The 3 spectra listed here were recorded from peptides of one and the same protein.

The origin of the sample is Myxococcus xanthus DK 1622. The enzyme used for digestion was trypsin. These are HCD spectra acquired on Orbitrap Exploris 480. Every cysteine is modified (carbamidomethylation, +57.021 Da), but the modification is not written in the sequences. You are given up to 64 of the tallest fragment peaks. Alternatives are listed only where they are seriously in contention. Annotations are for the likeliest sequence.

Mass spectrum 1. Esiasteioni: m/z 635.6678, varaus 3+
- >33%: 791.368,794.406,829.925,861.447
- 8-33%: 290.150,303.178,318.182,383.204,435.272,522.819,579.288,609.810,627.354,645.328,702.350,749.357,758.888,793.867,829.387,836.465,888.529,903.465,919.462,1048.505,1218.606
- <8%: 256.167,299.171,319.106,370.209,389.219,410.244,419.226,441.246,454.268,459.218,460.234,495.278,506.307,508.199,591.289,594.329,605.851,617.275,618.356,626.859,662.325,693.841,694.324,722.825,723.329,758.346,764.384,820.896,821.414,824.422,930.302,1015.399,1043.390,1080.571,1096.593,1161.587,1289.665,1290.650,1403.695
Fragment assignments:
y2: 303.178
y4: 579.288
y4++: 290.150
y5: 694.324
y6: 791.368
y7: 919.462
y7++: 460.234
y8: 1048.505
y9: 1161.587
y10: 1218.606
y10++: 609.810
y11: 1289.665
y11++: 645.328
y12: 1403.695
y12++: 702.350
y13++: 758.888
y14++: 794.406
y15++: 829.925
y16++: 903.465
b3: 318.182
b4: 389.219
y12-NH3++: 693.841
y15-NH3++: 821.414
int(AAL): 256.167
int(ALN): 299.171
int(AALN): 370.209
Leading candidate: VFAALNAGLEKPDFEQR - 0.99

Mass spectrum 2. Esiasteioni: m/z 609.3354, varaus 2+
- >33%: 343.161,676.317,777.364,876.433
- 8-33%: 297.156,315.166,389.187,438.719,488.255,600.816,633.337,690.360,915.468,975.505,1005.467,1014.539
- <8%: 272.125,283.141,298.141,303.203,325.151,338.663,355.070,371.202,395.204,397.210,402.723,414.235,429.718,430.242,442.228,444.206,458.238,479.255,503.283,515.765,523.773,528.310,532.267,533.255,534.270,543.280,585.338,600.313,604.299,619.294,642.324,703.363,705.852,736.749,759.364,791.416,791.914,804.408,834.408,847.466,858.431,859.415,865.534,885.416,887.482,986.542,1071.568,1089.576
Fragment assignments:
y3: 303.203
y5: 528.310
y6: 585.338
y8: 847.466
b3: 371.202
b4: 534.270
b5: 633.337
b6: 690.360
b8: 915.468
b8++: 458.238
b9: 1014.539
b10: 1071.568
y4-NH3: 414.235
a9: 986.542
parent-NH3++: 600.816
Leading candidate: RVDYVGPQVGK - 0.99
Another precursor seems to contribute: NVGNMVAPSDSK (2+), giving y5 533.255, y6 604.299, y7 703.363, y8 834.408, y10 1005.467

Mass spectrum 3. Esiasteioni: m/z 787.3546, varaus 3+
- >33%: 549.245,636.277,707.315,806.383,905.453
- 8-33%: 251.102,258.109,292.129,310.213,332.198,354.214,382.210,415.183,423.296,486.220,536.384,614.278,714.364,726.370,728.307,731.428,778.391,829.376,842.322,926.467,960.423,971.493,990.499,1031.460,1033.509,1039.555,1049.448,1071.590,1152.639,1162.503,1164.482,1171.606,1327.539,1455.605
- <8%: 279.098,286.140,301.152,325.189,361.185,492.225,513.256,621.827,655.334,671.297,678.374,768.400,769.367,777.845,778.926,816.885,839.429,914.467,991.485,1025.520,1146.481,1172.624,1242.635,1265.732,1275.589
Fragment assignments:
y3: 361.185
y4: 492.225
y5: 549.245
y6: 636.277
y7: 707.315
y8: 806.383
y9: 905.453
y10: 1033.509
b3: 286.140
b4: 415.183
b5: 486.220
b6: 614.278
b7: 671.297
b9: 829.376
b11: 1049.448
b12: 1164.482
b13: 1327.539
b14: 1455.605
b12-H2O: 1146.481
int(YD-CO): 251.102
int(GEA): 258.109
int(YD): 279.098
int(YQ): 292.129
Leading candidate: DLGEAQGGTGYDYQVVASGMADR - 0.99
Another precursor seems to contribute: IPVILLSAHQGVAEK (2+), giving b3 310.213, b4 423.296, b5 536.384, y7 768.400, y9 926.467, y10 1039.555, y11 1152.639

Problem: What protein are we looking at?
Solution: Protein-export membrane protein SecF (secF, Q1D3B7).

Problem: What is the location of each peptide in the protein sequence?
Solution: DLGEAQGGTGYDYQVVASGMADR (158-180), VFAALNAGLEKPDFEQR (181-197), RVDYVGPQVGK (198-208).

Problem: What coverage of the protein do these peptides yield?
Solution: The peptides include 51 of the 392 residues of the protein (13%).